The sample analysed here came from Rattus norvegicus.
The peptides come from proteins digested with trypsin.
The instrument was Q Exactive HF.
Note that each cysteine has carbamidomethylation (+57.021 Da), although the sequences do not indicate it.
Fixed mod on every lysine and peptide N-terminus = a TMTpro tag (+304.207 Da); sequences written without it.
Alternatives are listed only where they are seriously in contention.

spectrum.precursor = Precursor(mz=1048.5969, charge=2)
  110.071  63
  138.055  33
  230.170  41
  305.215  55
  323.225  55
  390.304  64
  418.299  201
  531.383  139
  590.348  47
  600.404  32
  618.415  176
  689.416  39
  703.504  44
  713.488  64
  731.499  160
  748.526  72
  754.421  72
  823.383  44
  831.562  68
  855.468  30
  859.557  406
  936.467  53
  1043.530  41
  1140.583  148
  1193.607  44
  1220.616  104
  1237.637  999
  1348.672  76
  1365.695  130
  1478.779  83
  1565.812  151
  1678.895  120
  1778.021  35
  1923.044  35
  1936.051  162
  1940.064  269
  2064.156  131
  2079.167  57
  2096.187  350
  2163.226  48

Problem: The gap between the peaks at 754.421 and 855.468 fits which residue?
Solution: The difference is 101.047, which corresponds to threonine (T), residue mass 101.048.

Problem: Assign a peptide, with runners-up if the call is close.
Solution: LLSLQPPGMTPVSQAPR - 99%

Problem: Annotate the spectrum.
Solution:
305.215  cleaved tag
390.304  a1
418.299  b1
531.383  b2
600.404  b3-H2O
618.415  b3
703.504  a4
713.488  b4-H2O
731.499  b4
754.421  y7
831.562  a5
855.468  y8
859.557  b5
1043.530  y10
1140.583  y11
1220.616  y12-NH3
1237.637  y12
1348.672  y13-NH3
1365.695  y13
1478.779  y14
1565.812  y15
1678.895  y16
2096.187  prec

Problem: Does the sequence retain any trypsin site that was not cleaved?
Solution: There are none.

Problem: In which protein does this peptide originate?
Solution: Coronin-7 (Coro7, O35828), residues 851 to 867.

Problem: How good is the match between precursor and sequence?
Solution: The theoretical m/z is 1048.5965, which gives an error of +0.4 ppm.

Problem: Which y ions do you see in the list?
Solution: y7, y8, y10, y11, y12, y13, y14, y15 and y16.